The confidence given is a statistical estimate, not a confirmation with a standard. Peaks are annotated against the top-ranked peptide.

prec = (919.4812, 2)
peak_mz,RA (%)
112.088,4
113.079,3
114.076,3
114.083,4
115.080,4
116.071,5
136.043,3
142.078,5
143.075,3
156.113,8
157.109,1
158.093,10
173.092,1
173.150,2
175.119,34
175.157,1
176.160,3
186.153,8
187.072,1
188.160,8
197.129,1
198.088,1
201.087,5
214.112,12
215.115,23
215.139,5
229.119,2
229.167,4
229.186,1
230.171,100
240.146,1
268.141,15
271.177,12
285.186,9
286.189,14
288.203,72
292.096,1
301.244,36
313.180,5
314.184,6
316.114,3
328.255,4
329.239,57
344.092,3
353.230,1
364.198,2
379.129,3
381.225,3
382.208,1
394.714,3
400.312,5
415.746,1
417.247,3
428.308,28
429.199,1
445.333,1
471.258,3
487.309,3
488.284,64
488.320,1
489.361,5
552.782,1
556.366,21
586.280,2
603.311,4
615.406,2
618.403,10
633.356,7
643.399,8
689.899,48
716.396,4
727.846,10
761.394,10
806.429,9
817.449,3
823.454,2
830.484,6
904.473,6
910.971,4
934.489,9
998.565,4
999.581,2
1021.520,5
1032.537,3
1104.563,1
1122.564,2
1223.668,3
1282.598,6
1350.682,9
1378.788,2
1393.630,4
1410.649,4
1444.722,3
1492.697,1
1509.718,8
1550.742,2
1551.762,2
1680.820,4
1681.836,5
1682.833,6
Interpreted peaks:
- 175.119: y1
- 288.203: y2
- 417.247: y3
- 488.284: y4
- 603.311: y5
- 716.396: y6
- 817.449: y7
- 904.473: y8
- 1410.649: y12
- 1509.718: y13
- 329.239: b1
- 428.308: b2
- 934.489: b6
- 1021.520: b7
- 1122.564: b8
- 1350.682: b10
- 1550.742: b12
- 157.109: y1-H2O
- 158.093: y1-NH3
- 271.177: y2-NH3
- 471.258: y4-NH3
- 586.280: y5-NH3
- 1393.630: y12-NH3
- 1492.697: y13-NH3
- 1104.563: b8-H2O
- 301.244: a1
- 400.312: a2
- 910.971: prec-NH3(2+)
- 173.092: internal-AE-CO
- 187.072: internal-DA
- 197.129: internal-TL-H2O
- 201.087: internal-AE
- 215.139: internal-TL
- 229.119: internal-VE
- 316.114: internal-DAE
- 429.199: internal-LDAE
- 112.088: Imm-R-NH3
- 230.171: tag ion
Best candidate: (+229.16)-VVETM(+15.99)Q(+0.98)STLDAEIR - 0.30
Measured neutral mass: 1836.948 Da

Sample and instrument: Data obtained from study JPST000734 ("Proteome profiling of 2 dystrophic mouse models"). The sample originates from Mus musculus. The sample: strain: C57BL/6 background; material: tibialis anterior muscle; health: mixed: healthy and Duchenne muscular dystrophy models; time: 16 weeks of age; multiplexed genotypes: wild type, mdx, mdx52 (3 mice each); fraction: IEF fraction 40. Digestion protease: trypsin. The measurements used Q Exactive as the mass spectrometer and HCD for fragmentation.